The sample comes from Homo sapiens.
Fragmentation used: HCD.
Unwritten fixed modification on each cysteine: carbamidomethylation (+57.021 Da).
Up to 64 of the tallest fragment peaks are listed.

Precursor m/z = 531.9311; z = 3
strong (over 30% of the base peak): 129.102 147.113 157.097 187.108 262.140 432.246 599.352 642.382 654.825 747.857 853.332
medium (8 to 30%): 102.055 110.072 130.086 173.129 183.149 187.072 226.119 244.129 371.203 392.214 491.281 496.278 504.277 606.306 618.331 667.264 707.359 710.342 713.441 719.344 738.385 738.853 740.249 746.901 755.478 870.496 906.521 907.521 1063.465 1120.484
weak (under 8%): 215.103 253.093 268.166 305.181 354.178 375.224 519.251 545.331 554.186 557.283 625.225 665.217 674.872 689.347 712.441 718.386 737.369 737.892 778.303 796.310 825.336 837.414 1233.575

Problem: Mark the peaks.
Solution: 147.113: y1 +K; 262.140: y2 +D; 375.224: y3 +I; 432.246: y4 +G; 545.331: y5 +I; 642.382: y6 +P; 870.496: y8 +DI; 504.277: y9^2+ +H; 654.825: y12^2+ +GED; 719.344: y13^2+ +E; 747.857: y14^2+ +G; 157.097: b2 +VG; 130.086: y1-17; 244.129: y2-18; 710.342: y13-18^2+; 738.853: y14-18^2+; 129.102: a2; 187.072: int(GE); 253.093: int(DH); 268.166: int(PIG); 496.278: int(PIGID); 102.055: E immonium; 110.072: H immonium

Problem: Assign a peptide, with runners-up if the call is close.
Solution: VGEGEDHDIPIGIDK (99%)
Likely also present: DVRWPTETDVSSAK (3+, m/z 530.93): 215.103: b2; 305.181: y3; 371.203: b3; 392.214: y4; 491.281: y5; 557.283: b4; 606.306: y6; 707.359: y7